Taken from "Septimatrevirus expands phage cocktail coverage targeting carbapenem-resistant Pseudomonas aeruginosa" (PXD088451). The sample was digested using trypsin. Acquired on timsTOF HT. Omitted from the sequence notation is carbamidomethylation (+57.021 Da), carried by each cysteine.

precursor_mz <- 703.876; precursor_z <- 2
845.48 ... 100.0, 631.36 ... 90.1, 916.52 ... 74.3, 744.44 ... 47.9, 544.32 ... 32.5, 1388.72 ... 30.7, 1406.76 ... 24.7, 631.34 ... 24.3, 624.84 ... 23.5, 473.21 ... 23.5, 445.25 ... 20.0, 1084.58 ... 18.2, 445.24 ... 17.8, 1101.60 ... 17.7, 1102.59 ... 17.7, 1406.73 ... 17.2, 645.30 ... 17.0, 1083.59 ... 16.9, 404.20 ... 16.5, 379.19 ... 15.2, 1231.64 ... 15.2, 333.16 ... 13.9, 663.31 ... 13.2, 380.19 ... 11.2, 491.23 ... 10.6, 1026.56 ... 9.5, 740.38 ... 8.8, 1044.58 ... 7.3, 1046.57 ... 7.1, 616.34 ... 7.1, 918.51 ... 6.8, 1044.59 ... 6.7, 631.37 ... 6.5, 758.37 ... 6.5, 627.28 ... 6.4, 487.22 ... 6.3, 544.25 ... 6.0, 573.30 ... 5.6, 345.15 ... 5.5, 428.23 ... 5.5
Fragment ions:
333.16 internal FGQ
345.15 b4-H2O
404.20 internal AFGQ
445.25 y4
491.23 b5
544.25 b6-H2O
544.32 y5
624.84 y12++
631.36 y6
645.30 b7-H2O
663.31 b7
744.44 y7
845.48 y8
916.52 y9
1026.56 y10-H2O
1044.58 y10
1083.59 y11-H2O
1084.58 y11-NH3
1101.60 y11
1102.59 y11 isotope
1231.64 y12-NH3
1406.73 precursor
Possible peptides: {"SAFGQATISVGNVR": "99%"}
Modified residues: none; Molecular formula: C60H99N19O20; Share of listed intensity explained: 73%; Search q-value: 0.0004; Protein: Baseplate protein J-like barrel domain-containing protein (A0A6M4B7M4); Location: 400-413; Neutral mass: 1405.737 Da; Specificity: one end was not made by the enzyme; Residues whose order the peaks leave open: S1-A2, G11-R14